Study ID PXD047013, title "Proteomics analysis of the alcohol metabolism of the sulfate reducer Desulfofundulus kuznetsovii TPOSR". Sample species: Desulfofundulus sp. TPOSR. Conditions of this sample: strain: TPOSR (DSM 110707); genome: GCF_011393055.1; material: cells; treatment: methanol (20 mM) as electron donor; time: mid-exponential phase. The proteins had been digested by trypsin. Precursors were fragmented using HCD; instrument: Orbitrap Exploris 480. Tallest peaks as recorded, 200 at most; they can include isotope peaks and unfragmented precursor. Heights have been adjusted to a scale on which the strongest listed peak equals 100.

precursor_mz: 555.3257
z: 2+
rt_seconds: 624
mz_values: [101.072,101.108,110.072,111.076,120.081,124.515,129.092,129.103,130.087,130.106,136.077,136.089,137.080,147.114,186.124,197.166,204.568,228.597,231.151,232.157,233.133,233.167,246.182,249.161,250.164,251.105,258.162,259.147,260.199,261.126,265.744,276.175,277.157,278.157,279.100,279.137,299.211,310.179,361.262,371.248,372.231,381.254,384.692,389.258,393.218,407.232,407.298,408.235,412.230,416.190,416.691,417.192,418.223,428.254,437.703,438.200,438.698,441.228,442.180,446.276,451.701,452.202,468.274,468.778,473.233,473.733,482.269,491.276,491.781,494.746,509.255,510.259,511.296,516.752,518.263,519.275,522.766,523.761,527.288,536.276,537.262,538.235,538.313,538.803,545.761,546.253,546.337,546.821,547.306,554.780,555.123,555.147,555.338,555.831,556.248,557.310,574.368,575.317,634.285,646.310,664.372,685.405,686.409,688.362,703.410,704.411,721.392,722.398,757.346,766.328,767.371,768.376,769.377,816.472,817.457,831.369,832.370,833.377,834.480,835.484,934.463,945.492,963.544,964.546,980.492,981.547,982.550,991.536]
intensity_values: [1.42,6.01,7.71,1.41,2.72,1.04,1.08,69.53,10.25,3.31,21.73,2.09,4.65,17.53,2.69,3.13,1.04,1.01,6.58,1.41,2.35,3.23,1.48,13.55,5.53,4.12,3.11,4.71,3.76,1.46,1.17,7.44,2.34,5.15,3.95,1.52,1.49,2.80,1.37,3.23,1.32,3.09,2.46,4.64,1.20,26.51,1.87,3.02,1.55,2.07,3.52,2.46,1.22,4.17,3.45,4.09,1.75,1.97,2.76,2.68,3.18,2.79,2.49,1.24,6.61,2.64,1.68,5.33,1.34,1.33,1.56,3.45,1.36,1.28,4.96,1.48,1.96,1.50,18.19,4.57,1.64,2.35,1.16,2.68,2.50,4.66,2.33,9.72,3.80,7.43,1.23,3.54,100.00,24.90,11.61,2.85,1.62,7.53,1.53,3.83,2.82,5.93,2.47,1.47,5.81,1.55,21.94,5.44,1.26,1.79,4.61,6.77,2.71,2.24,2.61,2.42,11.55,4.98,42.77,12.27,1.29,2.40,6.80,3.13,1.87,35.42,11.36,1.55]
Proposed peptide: KFLGKEPYK - 99%
Modifications: none; Formula: C54H84N12O13; Calculated mass: 1108.6281 Da; Cleavages seen: 8 of 8; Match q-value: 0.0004; Protein match: Chaperone protein DnaK (dnaK, A0A1M6AB49); Location: 326-334; Observed mass: 1108.637 Da; Residues the ladder does not order: none
What each peak is: 147.114 (y(1)) | 310.179 (y(2)) | 407.232 (y(3)) | 536.276 (y(4)) | 664.372 (y(5)) | 721.392 (y(6)) | 834.480 (y(7)) | 981.547 (y(8)) | 491.276 (y(8)²⁺) | 276.175 (b(2)) | 389.258 (b(3)) | 446.276 (b(4)) | 574.368 (b(5)) | 703.410 (b(6)) | 963.544 (b(8)) | 482.269 (b(8)²⁺) | 129.103 (y(1)-H2O) | 130.087 (y(1)-NH3) | 518.263 (y(4)-H2O) | 816.472 (y(7)-H2O) | 817.457 (y(7)-NH3) | 258.162 (b(2)-H2O) | 259.147 (b(2)-NH3) | 371.248 (b(3)-H2O) | 372.231 (b(3)-NH3) | 685.405 (b(6)-H2O) | 101.108 (a(1)) | 361.262 (a(3)) | 546.821 (precursor-NH3²⁺) | 186.124 (internal GK) | 261.126 (internal PY) | 299.211 (internal LGK) | 428.254 (internal LGKE) | 120.081 (imm(F)) | 136.077 (imm(Y)) | 130.106 (y(1)-H2O+i) | 137.080 (imm(Y)+i) | 408.235 (y(3)+i) | 491.781 (y(8)²⁺+i) | 686.409 (b(6)-H2O+i) | 704.411 (b(6)+i) | 722.398 (y(6)+i) | 835.484 (y(7)+i) | 964.546 (b(8)+i) | 982.550 (y(8)+i)